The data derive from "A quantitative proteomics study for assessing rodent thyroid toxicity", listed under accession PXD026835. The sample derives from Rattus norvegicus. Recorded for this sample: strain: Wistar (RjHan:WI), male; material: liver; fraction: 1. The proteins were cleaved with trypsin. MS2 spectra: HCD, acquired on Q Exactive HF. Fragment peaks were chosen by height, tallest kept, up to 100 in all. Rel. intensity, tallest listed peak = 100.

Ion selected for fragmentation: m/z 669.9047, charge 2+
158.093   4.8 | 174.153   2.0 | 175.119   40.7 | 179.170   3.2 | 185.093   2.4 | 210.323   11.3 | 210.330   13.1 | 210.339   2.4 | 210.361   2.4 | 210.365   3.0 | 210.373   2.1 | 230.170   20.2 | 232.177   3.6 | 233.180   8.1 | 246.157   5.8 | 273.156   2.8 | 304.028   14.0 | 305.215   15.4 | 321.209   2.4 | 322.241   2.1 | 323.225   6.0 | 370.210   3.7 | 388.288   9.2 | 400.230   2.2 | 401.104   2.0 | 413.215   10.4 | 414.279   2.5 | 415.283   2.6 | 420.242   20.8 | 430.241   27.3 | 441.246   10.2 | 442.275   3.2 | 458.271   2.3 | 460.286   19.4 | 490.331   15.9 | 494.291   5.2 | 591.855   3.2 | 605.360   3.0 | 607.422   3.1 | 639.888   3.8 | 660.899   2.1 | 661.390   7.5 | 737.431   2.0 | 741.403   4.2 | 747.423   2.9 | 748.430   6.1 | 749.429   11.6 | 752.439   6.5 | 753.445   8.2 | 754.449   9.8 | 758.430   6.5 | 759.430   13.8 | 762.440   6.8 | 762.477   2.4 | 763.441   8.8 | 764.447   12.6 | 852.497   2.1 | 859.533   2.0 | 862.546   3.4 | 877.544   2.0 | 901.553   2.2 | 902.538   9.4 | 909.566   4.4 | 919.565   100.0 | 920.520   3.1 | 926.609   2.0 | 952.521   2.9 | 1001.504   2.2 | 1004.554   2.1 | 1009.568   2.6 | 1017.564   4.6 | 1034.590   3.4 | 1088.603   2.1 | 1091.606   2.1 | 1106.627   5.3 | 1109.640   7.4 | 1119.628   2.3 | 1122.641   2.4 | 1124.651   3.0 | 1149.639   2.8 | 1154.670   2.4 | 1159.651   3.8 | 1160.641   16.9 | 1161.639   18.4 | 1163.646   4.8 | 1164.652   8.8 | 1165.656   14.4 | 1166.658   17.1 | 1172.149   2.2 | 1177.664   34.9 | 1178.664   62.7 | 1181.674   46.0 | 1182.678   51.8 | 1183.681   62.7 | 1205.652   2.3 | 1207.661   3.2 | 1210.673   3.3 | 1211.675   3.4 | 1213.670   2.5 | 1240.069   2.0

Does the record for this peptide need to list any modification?
Yes, namely a TMTpro tag on the N-terminus and a TMTpro tag on K3.

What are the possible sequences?
1) [TMTpro]-DGK[TMTpro]PSAR [0.95]

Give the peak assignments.
175.119 [y1]; 246.157 [y2]; 430.241 [y4]; 862.546 [y5]; 919.565 [y6]; 460.286 [y6++]; 420.242 [b1]; 909.566 [b3]; 158.093 [y1-NH3]; 413.215 [y4-NH3]; 901.553 [y6-H2O]; 902.538 [y6-NH3]; 660.899 [p-H2O++]; 661.390 [p-NH3++]; 305.215 [cleaved tag]

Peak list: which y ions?
y1, y2, y4, y5 and y6.

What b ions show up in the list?
b1 and b3.

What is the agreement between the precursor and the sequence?
The calculated m/z is 669.9029, so the error is +2.7 ppm.

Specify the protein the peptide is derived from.
Pyridoxine-5'-phosphate oxidase (Pnpo, O88794), residues 89 to 95.